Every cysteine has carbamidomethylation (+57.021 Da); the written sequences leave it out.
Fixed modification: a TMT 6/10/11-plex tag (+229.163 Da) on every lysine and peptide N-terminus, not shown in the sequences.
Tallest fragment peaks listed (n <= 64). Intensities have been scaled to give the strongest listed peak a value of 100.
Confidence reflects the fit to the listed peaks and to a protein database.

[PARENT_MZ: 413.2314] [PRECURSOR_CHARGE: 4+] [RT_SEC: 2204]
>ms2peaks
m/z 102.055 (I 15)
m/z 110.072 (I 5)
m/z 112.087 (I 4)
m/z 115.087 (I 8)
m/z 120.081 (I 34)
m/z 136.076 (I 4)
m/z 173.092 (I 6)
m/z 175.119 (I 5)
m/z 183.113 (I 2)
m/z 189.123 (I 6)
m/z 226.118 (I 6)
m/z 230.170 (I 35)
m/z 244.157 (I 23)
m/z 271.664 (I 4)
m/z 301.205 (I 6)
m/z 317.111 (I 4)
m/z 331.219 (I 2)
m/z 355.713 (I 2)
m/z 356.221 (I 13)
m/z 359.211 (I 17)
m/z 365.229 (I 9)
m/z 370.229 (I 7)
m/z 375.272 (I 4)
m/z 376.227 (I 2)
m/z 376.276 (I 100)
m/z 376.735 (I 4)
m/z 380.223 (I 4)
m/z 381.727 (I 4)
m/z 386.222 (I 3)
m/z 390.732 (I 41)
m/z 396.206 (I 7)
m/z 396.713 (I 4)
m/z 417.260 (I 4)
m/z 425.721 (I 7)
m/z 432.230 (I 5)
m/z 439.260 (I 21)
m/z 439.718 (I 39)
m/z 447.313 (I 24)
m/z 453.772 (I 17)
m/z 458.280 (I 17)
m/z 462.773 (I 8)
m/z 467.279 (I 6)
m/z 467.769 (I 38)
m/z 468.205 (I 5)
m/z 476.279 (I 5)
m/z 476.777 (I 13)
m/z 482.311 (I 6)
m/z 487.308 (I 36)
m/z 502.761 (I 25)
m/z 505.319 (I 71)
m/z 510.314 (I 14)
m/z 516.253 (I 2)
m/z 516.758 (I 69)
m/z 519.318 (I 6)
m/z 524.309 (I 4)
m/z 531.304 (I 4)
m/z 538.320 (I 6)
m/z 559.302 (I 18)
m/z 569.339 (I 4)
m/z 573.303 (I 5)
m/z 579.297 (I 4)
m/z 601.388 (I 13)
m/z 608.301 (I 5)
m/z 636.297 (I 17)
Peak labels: 376.276 [y1] | 505.319 [y2] | 516.758 [b7(2+)] | 390.732 [b5-H3PO4(2+)] | 439.718 [b5(2+)] | 467.769 [b7-H3PO4(2+)] | 487.308 [y2-H2O] | 230.170 [cleaved tag] | 244.157 [y2-H2O(2+)] | 439.260 [b6-H3PO4(2+)] | 359.211 [b1] | 458.280 [b2] | 102.055 [immonium E] | 356.221 [b4(2+)] | 573.303 [b8(2+)] | 112.087 [immonium R-NH3] | 524.309 [b8-H3PO4(2+)] | 331.219 [a1]
Interpretation: EVPRS(+79.97)PGIEK
Probability correct: 0.99
Alternatives: nothing close
Modified residues: phosphorylation on S5
Calculated mass: 1648.8955 Da
Intensity explained: 60%
Backbone bonds with an ion: 7 of 9
From protein: Protein PRRC2B (Prrc2b, Q7TPM1)
Residues: 551-560
Species: Mus musculus
Order not shown by the fragments: P3-R4, P6-G7

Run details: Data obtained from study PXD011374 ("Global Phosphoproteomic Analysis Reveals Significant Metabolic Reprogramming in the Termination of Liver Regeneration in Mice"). Derived from Mus musculus. Recorded for this sample: material: liver; extract: phosphopeptides (IMAC enrichment). Enzyme used for proteolysis: trypsin. MS instrument: Q Exactive Plus | fragmentation: HCD.